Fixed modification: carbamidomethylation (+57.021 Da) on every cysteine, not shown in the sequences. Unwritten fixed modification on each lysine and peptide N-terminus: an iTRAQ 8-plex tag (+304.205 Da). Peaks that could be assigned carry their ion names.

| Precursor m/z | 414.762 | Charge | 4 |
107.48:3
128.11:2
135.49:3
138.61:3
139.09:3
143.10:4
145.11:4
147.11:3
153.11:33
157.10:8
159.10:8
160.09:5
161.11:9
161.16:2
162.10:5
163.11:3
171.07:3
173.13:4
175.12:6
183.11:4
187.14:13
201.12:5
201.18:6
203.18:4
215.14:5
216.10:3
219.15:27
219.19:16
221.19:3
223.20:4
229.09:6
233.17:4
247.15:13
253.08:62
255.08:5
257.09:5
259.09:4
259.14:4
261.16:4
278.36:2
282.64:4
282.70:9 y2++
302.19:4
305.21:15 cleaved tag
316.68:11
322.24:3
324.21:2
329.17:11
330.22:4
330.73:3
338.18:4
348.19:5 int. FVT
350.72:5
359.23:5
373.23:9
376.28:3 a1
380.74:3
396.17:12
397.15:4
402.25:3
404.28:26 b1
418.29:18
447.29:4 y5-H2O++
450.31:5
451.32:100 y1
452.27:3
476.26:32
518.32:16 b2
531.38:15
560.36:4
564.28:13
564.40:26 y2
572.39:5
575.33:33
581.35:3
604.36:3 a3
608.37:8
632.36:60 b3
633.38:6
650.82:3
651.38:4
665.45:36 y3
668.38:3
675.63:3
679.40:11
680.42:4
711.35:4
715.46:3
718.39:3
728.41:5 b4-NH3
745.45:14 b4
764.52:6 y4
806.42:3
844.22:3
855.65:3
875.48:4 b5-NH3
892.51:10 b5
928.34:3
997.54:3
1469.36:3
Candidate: VNNIFVTIK (99%)
Formula: C63[13C]14H130N18[15N]2O19 | Calculated monoisotopic mass: 1655.0232 Da | Species: Phaeodactylum tricornutum | Neutral mass: 1655.019 Da | Order not shown by the fragments: none

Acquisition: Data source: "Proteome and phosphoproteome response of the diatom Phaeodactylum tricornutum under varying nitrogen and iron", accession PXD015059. The sample is from Phaeodactylum tricornutum. Sample details: material: cells. Protease: trypsin. These spectra were measured on LTQ Orbitrap Velos.